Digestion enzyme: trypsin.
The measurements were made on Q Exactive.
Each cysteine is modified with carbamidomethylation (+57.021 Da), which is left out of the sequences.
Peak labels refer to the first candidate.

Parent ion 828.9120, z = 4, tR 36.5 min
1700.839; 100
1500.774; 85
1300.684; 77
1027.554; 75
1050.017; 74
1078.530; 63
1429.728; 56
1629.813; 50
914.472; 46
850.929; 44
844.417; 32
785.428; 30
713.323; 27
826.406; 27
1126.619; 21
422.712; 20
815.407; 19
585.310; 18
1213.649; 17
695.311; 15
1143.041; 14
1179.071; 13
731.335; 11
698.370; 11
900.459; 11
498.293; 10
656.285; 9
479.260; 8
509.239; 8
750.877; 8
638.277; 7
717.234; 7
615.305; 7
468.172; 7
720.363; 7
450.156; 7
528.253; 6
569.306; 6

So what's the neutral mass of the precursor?
3311.619 Da, obtained as 4 × (m/z − 1.00728).

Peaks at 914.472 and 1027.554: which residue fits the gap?
Subtraction gives 113.082, which matches the residue mass of leucine or isoleucine (L/I) (113.084).

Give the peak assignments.
585.310 y5
785.428 y7 +SL
914.472 y8 +E
1027.554 y9 +L
1126.619 y10 +V
1213.649 y11 +S
1300.684 y12 +S
1429.728 y13 +E
1500.774 y14 +A
750.877 y14(2+)
1629.813 y15 +E
815.407 y15(2+)
1700.839 y16 +A
850.929 y16(2+)
900.459 y17(2+) +V
1050.017 y20(2+) +PDS
1078.530 y21(2+) +G
1143.041 y22(2+) +E
731.335 b6
844.417 b7 +I
713.323 b6-18
826.406 b7-18

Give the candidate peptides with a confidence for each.
- QTIDSWILAEGPDSVAEAESSVLESLSSHVR, almost certain, 99%

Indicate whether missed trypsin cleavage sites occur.
It has none.

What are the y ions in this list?
y5, y7, y8, y9, y10, y11, y12, y13, y14, y15, y16, y17, y20, y21 and y22.

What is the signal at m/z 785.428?
The peak at m/z 785.428 is assigned to y7, which represents the last 7 residues (SLSSHVR), charge 1+.

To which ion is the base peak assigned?
The annotation at m/z 1700.839 is y16, which stands for the last 16 residues (AEAESSVLESLSSHVR), charge 1+.